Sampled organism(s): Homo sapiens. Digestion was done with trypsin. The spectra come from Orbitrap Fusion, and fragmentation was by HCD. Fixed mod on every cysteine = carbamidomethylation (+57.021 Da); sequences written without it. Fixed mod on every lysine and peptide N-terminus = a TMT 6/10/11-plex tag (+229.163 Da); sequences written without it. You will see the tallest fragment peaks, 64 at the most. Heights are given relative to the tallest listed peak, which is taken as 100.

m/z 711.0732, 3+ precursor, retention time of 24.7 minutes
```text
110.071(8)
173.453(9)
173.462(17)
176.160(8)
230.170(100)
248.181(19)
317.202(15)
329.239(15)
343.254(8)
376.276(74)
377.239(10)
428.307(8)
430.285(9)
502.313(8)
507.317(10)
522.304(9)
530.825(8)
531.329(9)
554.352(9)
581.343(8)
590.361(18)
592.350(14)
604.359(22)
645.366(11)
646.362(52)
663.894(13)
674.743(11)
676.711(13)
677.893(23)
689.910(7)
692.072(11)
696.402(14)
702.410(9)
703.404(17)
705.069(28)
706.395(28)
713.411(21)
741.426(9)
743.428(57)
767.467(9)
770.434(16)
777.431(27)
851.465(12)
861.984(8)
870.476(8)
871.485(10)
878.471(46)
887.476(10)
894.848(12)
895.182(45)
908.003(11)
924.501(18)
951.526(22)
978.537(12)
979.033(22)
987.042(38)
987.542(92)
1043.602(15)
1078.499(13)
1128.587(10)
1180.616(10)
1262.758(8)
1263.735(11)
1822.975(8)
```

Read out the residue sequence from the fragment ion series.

The precursor's neutral mass is 2130.198 Da, given m/z 711.0732 and charge 3+.

Stepping through the y ions from the C-terminus, beginning from water plus a proton (19.018):
y1 376.276: +357.258 = K(+229.16)
y3 592.350: +216.074 = a gap that fits D + T, or E + S (order open)
y4 706.395: +114.045 = N
y5 777.431: +71.036 = A
y6 924.501: +147.070 = F
y8 1128.587: +204.086 = a gap that fits F + G (order open)
From the final y ion to the whole peptide (MH+): 1002.62 = unidentified residues

b series (read from the N-terminus; start 1.007, a proton):
b1 317.202: +316.195 = S with the terminal +229.16
b2 430.285: +113.083 = L/I
b3 531.329: +101.044 = T
b4 646.362: +115.033 = D

b 646.362 plus y 1128.587 differs from the neutral mass plus two protons by 357.26 = K(+229.16)

Together the steps give SLTDK[204.086]FAN[216.074]K, with each open stretch written as its mass. Any L could be I.

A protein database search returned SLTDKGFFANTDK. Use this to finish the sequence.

The gap of 204.086 is GF, calculated 204.090.
The gap of 216.074 is TD, calculated 216.075.
The peptide's calculated mass is 2130.193 Da.

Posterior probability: 99%
Labelled peaks: 230.170 -> cleaved tag, 376.276 -> y1, 743.428 -> y9^2, 646.362 -> b4, 878.471 -> b12^2, 705.069 -> p-H2O^3, 706.395 -> y4, 777.431 -> y5, 677.893 -> b8^2, 604.359 -> b7^2, 713.411 -> b9^2, 924.501 -> y6, 770.434 -> b10^2, 317.202 -> b1, 592.350 -> y3, 851.465 -> y11^2, 908.003 -> y12^2, 1128.587 -> y8, 430.285 -> b2, 531.329 -> b3, 530.825 -> b6^2, 502.313 -> b5^2